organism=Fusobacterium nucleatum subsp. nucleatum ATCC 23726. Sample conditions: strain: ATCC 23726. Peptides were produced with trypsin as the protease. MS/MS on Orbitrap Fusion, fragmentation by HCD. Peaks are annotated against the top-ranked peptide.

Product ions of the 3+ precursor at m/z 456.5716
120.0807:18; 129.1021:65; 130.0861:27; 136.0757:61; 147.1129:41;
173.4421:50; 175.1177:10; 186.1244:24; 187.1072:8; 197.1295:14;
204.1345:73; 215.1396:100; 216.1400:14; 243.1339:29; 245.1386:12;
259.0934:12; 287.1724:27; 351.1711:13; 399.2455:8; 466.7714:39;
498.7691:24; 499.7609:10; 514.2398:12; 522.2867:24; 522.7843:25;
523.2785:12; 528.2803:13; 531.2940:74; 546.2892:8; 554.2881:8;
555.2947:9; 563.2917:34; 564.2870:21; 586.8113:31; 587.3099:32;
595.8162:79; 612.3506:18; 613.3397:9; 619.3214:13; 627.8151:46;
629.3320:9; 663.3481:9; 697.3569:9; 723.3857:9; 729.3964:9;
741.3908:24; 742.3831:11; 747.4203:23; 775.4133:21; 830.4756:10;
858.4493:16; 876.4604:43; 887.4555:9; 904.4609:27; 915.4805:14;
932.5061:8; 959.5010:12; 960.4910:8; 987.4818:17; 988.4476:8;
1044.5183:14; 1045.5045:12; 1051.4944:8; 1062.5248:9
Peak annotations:
* 147.1129 = y1 +K
* 204.1345 = y2 +G
* 351.1711 = y3 +M[Oxidation]
* 514.2398 = y4 +Y
* 498.7691 = y8++
* 563.2917 = y9++ +E
* 627.8151 = y10++ +E
* 243.1339 = b2 +LE
* 129.1021 = y1-H2O
* 130.0861 = y1-NH3
* 186.1244 = y2-H2O
* 187.1072 = y2-NH3
* 287.1724 = y3-CH4SO
* 663.3481 = y6-CH4SO
* 466.7714 = y8-CH4SO++
* 531.2940 = y9-CH4SO++
* 554.2881 = y9-H2O++
* 595.8162 = y10-CH4SO++
* 215.1396 = a2
* 528.2803 = int(EEIR)
* 136.0757 = imm Y
Best candidate: LEEIRVNYM[Oxidation]GK
Estimated confidence: confident, 99%
Other candidates: n/a
Modified residues: oxidation on M9
Mass error: +1.1 ppm
Matched intensity: 54%
Species: Fusobacterium nucleatum